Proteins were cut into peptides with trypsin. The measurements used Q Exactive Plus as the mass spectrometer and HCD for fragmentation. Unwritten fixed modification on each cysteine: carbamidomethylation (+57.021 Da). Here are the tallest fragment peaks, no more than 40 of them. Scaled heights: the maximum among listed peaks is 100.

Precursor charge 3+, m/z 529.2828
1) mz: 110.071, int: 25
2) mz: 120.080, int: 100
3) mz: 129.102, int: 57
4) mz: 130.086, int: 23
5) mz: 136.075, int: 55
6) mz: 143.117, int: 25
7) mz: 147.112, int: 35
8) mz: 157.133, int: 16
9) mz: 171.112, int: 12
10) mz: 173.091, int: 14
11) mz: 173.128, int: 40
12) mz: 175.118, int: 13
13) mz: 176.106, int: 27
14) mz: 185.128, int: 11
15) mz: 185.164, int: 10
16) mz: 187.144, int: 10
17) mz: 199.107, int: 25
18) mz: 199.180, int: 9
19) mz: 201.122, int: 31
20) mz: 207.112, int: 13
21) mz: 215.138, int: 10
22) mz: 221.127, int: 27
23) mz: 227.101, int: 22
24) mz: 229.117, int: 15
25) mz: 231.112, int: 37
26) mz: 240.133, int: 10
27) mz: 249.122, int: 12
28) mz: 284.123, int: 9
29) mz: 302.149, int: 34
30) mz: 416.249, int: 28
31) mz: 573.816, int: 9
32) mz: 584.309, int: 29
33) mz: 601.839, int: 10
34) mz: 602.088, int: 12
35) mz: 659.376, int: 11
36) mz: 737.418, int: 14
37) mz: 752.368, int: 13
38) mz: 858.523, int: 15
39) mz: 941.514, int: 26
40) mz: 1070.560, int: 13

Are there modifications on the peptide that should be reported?
None to report.

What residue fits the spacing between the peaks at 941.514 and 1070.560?
Gap 129.046: glutamate (E), residue mass 129.043.

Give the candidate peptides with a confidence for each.
FTAVPEGFALHPTAK, probability 99%

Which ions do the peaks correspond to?
imm. H 110.071; imm. F 120.080; y1-H2O+ 129.102; y1-NH3+ 130.086; internal AV-CO 143.117; y1+ 147.112; internal AL-CO 157.133; internal AV 171.112; internal TA 173.091; internal AL 185.128; internal PT 199.107; y2-NH3+ 201.122; a2+ 221.127; internal PE 227.101; b2-H2O+ 231.112; b2+ 249.122; internal PEG 284.123; b3-H2O+ 302.149; y4+ 416.249; y11++ 584.309; y9+ 941.514; y10+ 1070.560

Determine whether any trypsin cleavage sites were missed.
No missed cleavages.

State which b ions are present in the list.
b2.

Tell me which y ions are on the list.
y1, y4, y9, y10 and y11.

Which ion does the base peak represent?
mz=120.080; ion=imm. F; description=the immonium ion of phenylalanine